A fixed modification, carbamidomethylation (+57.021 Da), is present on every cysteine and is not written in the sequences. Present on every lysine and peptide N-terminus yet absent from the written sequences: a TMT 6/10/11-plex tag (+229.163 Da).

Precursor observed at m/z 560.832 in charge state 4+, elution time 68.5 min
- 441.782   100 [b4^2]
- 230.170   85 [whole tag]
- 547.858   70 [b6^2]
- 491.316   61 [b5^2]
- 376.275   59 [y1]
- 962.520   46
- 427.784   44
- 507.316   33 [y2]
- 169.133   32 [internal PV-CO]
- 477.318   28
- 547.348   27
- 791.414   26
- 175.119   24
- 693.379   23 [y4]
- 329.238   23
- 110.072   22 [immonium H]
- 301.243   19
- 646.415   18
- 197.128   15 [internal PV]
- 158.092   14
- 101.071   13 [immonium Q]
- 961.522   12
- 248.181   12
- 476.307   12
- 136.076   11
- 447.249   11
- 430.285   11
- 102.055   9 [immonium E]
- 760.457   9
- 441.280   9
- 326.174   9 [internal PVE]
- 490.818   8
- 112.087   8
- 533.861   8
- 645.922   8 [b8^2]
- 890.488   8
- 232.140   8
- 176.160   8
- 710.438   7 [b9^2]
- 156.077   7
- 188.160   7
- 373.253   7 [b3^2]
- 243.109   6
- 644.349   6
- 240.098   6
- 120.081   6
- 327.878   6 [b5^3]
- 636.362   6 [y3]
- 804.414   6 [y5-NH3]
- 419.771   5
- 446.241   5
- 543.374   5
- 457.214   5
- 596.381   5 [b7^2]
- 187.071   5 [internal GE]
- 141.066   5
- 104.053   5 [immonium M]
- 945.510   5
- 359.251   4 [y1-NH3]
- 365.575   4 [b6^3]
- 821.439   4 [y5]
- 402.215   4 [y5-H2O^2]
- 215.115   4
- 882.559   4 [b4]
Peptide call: KGTHVLPVEQGEMK
Probability: 99%
PTMs: only the fixed ones | Calculated monoisotopic mass: 2239.2967 Da | Intensity explained: 56% | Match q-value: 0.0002 | Protein match: Alpha-2-macroglobulin (A2M, A0A8C0PDB0) | Location: 508-521 | Organism: Canis lupus | Neutral mass: 2239.299 Da

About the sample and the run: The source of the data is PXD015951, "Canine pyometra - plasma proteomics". Taxonomy: Canis lupus familiaris. Conditions of this sample: material: blood plasma. Cleaved with trypsin. Run on Q Exactive Plus.